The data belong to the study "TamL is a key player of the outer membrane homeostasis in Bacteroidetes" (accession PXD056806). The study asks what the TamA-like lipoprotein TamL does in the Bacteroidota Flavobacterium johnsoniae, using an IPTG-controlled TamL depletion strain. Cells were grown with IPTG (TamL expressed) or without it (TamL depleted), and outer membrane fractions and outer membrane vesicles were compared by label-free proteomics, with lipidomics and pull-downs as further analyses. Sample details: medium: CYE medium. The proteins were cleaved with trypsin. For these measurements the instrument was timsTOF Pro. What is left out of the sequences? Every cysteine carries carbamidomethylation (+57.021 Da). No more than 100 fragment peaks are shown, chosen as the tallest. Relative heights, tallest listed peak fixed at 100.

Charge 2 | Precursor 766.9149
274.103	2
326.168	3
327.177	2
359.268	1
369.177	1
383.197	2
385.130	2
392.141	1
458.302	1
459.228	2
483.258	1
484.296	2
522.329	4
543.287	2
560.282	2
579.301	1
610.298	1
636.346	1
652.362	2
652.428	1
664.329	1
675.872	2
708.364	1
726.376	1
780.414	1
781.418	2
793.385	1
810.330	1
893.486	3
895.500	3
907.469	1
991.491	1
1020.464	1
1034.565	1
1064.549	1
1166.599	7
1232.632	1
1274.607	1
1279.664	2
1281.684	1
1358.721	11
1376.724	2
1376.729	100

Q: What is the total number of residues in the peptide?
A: Peptide length = 14 residues.

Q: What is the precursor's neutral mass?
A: The m/z less the proton mass (1.00728), all multiplied by 2, is 1531.815 Da.

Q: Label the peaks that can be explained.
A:
| m/z | ion |
|---|---|
| 274.103 | int(DGT) |
| 326.168 | int(PLD) |
| 359.268 | y3 |
| 522.329 | y4 |
| 780.414 | y6 |
| 893.486 | y7 |
| 1166.599 | y10 |
| 1279.664 | y11 |
| 1358.721 | y12-H2O |
| 1376.729 | y12 |

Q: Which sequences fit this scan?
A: GVPLDGTLEEYVLK
Confidence: 99%